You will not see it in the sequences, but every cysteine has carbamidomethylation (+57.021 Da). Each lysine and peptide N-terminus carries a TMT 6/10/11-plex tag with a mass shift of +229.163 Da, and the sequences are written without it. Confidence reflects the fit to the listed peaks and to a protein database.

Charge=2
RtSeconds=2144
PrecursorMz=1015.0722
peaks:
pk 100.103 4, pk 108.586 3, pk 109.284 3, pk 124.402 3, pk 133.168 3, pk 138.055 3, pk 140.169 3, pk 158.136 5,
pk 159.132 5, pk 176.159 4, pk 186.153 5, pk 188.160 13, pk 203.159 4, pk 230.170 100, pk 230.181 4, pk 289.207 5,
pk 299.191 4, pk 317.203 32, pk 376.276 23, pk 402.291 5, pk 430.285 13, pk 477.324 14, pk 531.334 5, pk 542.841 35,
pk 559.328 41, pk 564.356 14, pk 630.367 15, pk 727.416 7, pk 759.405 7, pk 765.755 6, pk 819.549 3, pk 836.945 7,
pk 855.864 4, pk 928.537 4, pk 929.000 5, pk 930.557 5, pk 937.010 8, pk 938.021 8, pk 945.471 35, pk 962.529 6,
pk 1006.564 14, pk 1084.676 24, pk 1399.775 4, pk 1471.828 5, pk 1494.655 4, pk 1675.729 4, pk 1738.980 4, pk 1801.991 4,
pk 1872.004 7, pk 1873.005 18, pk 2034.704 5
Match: SLEAQ(deam)ADKYSTK 0.99
Formula: C81[13C]12H152N17[15N]3O29
Monoisotopic mass: 2028.1348 Da
Error: -2.4 ppm
Explained intensity: 63%
Backbone bonds with an ion: 10 of 11
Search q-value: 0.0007
Protein: Tropomyosin beta chain (Tpm2, P58774)
Location: 206-217
Taxon: Mus musculus
Precursor neutral mass: 2028.130 Da
Ions assigned: [(230.170, "cleaved tag"), (289.207, "a1+"), (317.203, "b1+"), (376.276, "y1+"), (402.291, "a2+"), (430.285, "b2+"), (477.324, "y2+"), (531.334, "a3+"), (559.328, "b3+"), (564.356, "y3+"), (630.367, "b4+"), (727.416, "y4+"), (759.405, "b5+"), (945.471, "b7+"), (1006.564, "p-NH3++"), (1084.676, "y5+"), (1399.775, "y8+")]

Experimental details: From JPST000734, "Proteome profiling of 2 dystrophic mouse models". In terms of species, the sample is from Mus musculus. The proteins underwent trypsin digestion. Mass spectrometer Q Exactive, fragmentation HCD.